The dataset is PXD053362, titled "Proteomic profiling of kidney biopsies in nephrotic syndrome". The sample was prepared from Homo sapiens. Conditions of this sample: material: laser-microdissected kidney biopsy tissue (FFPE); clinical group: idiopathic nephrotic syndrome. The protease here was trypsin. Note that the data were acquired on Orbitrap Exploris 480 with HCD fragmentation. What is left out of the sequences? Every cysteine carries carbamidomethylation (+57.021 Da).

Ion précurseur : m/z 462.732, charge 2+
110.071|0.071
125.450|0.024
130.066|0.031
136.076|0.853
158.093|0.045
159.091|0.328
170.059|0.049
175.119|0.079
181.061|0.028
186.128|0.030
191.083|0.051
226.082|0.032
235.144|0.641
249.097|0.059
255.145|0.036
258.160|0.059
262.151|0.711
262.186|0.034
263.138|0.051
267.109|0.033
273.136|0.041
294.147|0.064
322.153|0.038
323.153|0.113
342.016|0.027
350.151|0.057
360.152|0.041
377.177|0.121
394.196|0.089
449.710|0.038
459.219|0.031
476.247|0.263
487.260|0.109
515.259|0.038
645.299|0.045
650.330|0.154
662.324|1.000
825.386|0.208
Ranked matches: {"VYWVDSR": "firm, 99%"}
Cleavages seen: 6 of 6
Protein's organism: Homo sapiens
Neutral mass: 923.449 Da
Order not fixed by the main ion series: none
Assignments:
  175.119 y1
  262.151 y2
  377.177 y3
  476.247 y4
  662.324 y5
  825.386 y6
  263.138 b2
  158.093 y1-NH3
  360.152 y3-NH3
  459.219 y4-NH3
  323.153 y5-NH3(2+)
  645.299 b5-H2O
  235.144 a2
  322.153 int(YW-CO)
  350.151 int(YW)
  136.076 imm(Y)
  159.091 imm(W)